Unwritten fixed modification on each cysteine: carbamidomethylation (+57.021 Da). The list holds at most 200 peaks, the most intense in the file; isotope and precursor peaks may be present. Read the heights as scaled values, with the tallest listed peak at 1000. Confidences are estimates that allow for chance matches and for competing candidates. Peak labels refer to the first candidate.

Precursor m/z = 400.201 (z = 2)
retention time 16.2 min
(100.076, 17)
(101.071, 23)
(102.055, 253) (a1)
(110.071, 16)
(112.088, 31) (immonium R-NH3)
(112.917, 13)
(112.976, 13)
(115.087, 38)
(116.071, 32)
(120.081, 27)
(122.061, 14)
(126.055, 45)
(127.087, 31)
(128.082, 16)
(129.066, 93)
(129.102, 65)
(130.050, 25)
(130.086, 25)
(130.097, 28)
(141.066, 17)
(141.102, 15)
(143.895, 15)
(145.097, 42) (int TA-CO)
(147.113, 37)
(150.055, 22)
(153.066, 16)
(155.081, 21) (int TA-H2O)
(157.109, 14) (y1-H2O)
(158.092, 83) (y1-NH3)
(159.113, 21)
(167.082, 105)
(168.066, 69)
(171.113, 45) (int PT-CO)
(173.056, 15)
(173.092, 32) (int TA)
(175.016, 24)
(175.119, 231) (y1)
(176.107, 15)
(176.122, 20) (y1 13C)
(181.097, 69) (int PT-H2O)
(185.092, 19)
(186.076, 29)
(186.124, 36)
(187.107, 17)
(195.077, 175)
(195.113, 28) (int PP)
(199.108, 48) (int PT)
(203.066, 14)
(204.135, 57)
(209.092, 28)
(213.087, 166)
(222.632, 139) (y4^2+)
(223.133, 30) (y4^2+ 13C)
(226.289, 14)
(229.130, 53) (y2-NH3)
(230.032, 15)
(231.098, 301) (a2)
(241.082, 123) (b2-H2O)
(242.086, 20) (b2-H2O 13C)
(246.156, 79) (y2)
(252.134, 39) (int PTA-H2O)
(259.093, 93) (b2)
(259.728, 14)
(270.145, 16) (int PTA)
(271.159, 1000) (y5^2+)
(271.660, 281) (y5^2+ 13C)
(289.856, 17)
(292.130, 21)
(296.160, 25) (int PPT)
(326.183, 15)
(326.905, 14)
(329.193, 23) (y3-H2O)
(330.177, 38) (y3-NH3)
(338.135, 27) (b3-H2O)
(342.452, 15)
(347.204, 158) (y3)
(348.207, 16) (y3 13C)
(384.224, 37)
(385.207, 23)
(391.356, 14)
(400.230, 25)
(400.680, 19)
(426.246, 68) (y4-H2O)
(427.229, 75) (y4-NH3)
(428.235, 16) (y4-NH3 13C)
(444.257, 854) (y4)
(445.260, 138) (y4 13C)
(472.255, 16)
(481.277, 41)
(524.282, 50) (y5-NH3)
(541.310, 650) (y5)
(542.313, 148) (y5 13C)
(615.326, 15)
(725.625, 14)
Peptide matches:
1) EEPPTAR (confident, 99%)
Modifications: none
Elemental formula: C33H54N10O13
Cleavages seen: 5 of 6
Precursor neutral mass: 798.387 Da
Order taken from the database: none

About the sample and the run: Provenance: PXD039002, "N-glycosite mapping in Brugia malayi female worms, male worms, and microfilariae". The sample originates from Brugia malayi. Recorded for this sample: material: whole worms; time: adult male; treatment: PNGase F deglycosylation in 18O water; extract: total tryptic peptides (no enrichment). The digesting enzyme was trypsin. Source instrument: Q Exactive.